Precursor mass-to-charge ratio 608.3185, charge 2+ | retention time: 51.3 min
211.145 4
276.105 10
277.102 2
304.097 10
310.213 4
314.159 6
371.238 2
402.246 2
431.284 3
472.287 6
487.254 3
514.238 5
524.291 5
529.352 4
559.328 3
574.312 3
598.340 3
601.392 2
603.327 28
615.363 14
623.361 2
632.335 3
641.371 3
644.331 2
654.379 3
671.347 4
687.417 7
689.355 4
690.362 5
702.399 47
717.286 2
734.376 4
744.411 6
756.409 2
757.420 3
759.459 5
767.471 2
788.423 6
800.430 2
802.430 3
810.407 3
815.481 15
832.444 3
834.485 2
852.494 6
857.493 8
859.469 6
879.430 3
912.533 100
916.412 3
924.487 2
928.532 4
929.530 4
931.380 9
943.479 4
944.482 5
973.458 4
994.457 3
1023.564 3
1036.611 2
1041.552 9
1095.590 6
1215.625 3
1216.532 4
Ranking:
- C(+71.04)EPIVMTVPR: 0.99
PTMs: propionamide on C1
Elemental formula: C52H90N14O15S2
Calculated monoisotopic mass: 1214.6152 Da
Error: +6.0 ppm
Explained intensity: 54%
Cleavages seen: 6 of 9
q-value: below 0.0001
Protein match: Coronin-1B (CORO1B, Q9BR76)
Protein positions: 345-354
Taxon: Homo sapiens
Neutral mass: 1214.622 Da
Order not fixed by the main ion series: C1-E2, V8-R10
Assignments:
  912.533 y8
  702.399 y6
  603.327 y5
  815.481 y7
  304.097 b2
  276.105 a2
  472.287 y4
  514.238 b4
  310.213 int. PIV
  211.145 int. PI
  1215.625 p
  641.371 int. PIVMTV
  1023.564 y9-H2O
  371.238 y3

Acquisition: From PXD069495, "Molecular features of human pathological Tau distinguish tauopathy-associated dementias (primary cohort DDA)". Material from Homo sapiens was analysed. Conditions of this sample: material: cerebral cortex; clinical group: Alzheimer disease; extract: sarkosyl-insoluble fraction. Digestion of the proteins employed trypsin. Measured on timsTOF Pro.